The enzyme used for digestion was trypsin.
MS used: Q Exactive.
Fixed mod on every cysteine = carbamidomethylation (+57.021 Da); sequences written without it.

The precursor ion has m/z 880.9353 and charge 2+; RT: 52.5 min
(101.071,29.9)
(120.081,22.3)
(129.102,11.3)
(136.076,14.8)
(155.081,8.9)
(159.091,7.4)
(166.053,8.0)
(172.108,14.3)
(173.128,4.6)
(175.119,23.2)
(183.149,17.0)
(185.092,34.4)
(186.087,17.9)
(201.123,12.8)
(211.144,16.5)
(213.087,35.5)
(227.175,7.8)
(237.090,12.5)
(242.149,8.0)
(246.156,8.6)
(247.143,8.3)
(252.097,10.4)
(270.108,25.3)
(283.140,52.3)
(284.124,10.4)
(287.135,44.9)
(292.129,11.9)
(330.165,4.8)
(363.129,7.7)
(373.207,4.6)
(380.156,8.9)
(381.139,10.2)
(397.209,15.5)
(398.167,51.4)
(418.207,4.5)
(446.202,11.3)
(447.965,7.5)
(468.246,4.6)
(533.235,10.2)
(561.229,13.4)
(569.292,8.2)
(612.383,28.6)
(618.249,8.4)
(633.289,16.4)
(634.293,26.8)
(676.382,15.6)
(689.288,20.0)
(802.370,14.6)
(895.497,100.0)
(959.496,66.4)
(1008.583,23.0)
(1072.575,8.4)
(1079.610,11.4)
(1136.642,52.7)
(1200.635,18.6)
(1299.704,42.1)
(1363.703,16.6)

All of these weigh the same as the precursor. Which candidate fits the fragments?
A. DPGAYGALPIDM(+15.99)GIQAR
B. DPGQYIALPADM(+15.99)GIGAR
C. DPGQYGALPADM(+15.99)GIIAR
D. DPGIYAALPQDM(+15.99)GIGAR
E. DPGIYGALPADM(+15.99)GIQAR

The answer is C. Totals of matched b and y ions: 6 for A, 8 for B, 14 for C, 4 for D and 4 for E.

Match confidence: 99%
Peak assignments: y1 (175.119) | y2 (246.156) | y6 (676.382) | y9 (959.496) | y10 (1072.575) | y12 (1200.635) | y13 (1363.703) | b2 (213.087) | b3 (270.108) | b4 (398.167) | b5 (561.229) | b6 (618.249) | b7 (689.288) | b8 (802.370) | y6-CH4SO (612.383) | y9-CH4SO (895.497) | y10-CH4SO (1008.583) | y12-CH4SO (1136.642) | y13-CH4SO (1299.704) | b3-H2O (252.097) | b4-H2O (380.156) | b4-NH3 (381.139) | a2 (185.092) | a5 (533.235) | internal GAL (242.149) | internal PGQ (283.140) | internal PAD (284.124) | internal YGA (292.129) | internal LPAD (397.209) | internal PGQY (446.202) | imm(Q) (101.071) | imm(Y) (136.076)